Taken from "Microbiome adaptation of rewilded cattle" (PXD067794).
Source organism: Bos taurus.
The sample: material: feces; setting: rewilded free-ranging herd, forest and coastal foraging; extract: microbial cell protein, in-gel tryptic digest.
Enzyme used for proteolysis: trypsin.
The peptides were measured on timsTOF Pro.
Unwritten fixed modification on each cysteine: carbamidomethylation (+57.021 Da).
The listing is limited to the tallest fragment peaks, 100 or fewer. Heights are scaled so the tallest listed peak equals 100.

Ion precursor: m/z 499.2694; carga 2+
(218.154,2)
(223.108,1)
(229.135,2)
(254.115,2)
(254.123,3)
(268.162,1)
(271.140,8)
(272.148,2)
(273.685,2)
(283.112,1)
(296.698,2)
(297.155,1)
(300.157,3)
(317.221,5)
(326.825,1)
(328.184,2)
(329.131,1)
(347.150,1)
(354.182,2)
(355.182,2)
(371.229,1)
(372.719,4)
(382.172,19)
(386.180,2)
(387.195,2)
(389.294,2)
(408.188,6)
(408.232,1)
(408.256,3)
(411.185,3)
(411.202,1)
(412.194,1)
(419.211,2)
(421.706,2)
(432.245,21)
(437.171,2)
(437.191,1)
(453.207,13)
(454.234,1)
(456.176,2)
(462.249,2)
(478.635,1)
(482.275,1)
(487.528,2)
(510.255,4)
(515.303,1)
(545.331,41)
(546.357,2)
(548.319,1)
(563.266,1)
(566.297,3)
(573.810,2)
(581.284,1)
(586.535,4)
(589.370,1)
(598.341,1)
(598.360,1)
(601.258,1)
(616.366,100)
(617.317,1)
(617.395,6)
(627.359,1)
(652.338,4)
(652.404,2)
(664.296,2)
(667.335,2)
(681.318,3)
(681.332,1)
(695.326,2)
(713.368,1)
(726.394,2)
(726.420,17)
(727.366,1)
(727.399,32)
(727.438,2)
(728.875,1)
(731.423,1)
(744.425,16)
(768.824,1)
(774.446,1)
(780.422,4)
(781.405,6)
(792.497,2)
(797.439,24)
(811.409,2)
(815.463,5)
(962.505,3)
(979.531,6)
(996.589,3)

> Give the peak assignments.
218.154 = y2 | 317.221 = y3 | 432.245 = y4 | 545.331 = y5 | 616.366 = y6 | 744.425 = y7 | 372.719 = y7++ | 815.463 = y8 | 408.232 = y8++ | 254.115 = b3 | 382.172 = b4 | 453.207 = b5 | 566.297 = b6 | 681.318 = b7 | 598.360 = y6-H2O | 726.420 = y7-H2O | 727.399 = y7-NH3 | 797.439 = y8-H2O | 664.296 = b7-NH3 | 271.140 = int(AAQ) | 300.157 = int(ALD)

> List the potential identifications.
[Gln->pyro-Glu]-QAAQALDVAK (almost certain, 99%)

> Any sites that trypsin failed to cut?
It has none.

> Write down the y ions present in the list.
y2, y3, y4, y5, y6, y7 and y8.

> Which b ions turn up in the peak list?
b3, b4, b5, b6 and b7.

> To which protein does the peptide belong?
Intestinal-type alkaline phosphatase (ALPI, P19111), residues 34 to 43; the same sequence is also encoded elsewhere (other genes: 6).